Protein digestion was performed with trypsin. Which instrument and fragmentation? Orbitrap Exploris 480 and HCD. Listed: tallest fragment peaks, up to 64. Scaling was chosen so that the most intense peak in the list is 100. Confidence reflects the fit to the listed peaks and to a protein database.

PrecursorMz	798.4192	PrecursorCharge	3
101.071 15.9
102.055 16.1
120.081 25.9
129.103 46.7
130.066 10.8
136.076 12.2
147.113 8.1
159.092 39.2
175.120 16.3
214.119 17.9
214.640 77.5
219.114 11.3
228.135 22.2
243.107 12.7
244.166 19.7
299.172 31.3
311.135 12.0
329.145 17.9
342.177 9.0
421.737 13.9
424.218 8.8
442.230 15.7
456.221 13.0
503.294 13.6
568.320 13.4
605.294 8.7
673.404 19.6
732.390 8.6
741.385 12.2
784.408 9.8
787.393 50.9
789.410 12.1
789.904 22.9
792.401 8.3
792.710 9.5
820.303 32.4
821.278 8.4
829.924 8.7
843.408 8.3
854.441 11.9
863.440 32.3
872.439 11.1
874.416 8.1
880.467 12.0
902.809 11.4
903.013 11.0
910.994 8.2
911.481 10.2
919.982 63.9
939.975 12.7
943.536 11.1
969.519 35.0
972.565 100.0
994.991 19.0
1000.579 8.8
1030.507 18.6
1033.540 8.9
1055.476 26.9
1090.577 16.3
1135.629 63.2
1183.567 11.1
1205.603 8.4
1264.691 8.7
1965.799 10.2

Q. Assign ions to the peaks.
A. 101.071 imm Q; 102.055 imm E; 120.081 imm F; 129.103 y1-H2O; 136.076 imm Y; 147.113 y1; 214.119 b2; 244.166 y2; 311.135 b3-NH3; 342.177 int NQV; 456.221 b4; 732.390 y13²⁺; 789.904 y14²⁺; 854.441 y15-H2O²⁺; 863.440 y15²⁺; 911.481 y16-NH3²⁺; 919.982 y16²⁺; 969.519 y17²⁺; 1000.579 y9; 1033.540 y18²⁺; 1090.577 y19²⁺; 1264.691 y11

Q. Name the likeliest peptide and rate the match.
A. VNNQVLFDQATYDKLLSEAPK
Certainty: very high

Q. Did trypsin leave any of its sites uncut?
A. The sequence shows 1: after K14.